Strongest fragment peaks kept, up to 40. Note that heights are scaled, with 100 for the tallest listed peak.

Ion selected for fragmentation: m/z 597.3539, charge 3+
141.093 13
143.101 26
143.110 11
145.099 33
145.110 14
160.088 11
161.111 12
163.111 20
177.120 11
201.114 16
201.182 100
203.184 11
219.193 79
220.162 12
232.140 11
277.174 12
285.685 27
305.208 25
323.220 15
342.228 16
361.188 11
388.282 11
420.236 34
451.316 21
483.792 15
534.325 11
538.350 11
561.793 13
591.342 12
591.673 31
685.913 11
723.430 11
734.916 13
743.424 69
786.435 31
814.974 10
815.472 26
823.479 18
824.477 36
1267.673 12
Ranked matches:
#1 (itraq8)-DK(itraq8)NTGQSK(itraq8): 99%
Chemical formula: C55[13C]21H132N21[15N]3O24; Monoisotopic mass: 1789.0462 Da; Precursor mass error: -3.5 ppm; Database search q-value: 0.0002; Protein match: Eukaryotic translation initiation factor 3 subunit G (C7M84_022326, A0A3R7QN85); Position in protein: 244-251; Measured neutral mass: 1789.040 Da; Order taken from the database: K2-N3, G5-Q6
Assigned peaks:
  824.477 y5
  420.236 b1
  591.673 parent-NH3^3
  451.316 y1
  483.792 b3^2
  538.350 y2
  685.913 y7^2
  534.325 b4^2
  723.430 y4

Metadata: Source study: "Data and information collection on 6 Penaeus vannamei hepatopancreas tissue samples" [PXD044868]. The analysed material came from Penaeus vannamei. Sample details: material: hepatopancreas; treatment: white spot syndrome virus infection; time: 12 h post infection. Enzyme used for proteolysis: trypsin. Instrument | Q Exactive HF.